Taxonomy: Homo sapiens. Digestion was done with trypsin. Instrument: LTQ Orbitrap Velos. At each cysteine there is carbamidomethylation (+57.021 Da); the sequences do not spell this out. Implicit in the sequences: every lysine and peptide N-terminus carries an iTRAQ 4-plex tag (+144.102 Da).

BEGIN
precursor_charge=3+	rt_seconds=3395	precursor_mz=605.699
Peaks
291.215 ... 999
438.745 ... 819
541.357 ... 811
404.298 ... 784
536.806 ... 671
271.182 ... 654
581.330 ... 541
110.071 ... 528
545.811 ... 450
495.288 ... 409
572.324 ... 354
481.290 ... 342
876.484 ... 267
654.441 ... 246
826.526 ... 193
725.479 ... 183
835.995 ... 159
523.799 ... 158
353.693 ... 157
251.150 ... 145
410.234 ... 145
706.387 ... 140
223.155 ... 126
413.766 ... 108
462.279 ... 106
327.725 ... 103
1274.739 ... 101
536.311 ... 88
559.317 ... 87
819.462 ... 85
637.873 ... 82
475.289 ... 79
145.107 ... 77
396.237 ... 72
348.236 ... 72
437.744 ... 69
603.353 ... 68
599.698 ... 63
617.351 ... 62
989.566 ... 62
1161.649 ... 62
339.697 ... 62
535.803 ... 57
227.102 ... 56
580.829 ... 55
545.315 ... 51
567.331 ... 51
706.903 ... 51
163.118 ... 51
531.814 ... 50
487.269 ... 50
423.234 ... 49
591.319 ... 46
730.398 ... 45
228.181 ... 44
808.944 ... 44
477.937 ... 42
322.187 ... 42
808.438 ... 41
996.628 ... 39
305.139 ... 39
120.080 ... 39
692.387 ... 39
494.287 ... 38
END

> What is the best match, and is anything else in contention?
CKELGITALHIK
Match probability: 0.99
Other possibilities: -

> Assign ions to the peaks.
imm. H 110.071 | cleaved tag 145.107 | int(LH-CO) 223.155 | int(LH) 251.150 | y3++ 271.182 | y1 291.215 | b1 305.139 | int(ALH) 322.187 | y4++ 327.725 | b3++ 353.693 | y2 404.298 | b4++ 410.234 | y6++ 413.766 | int(TALH) 423.234 | b5++ 438.745 | b6++ 495.288 | b7-H2O++ 536.806 | y3 541.357 | b7++ 545.811 | b8-H2O++ 572.324 | b8++ 581.330 | parent-H2O+++ 599.698 | b9++ 637.873 | y4 654.441 | y5 725.479 | b4 819.462 | y6 826.526 | b5 876.484 | b6 989.566 | y8 996.628 | b8 1161.649 | b9 1274.739

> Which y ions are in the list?
y1, y2, y3, y4, y5, y6 and y8.

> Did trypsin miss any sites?
Cleavage did not occur after K2; the total is 1.

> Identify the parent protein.
Small ribosomal subunit protein uS11 (RPS14, P62263), residues 85 to 96.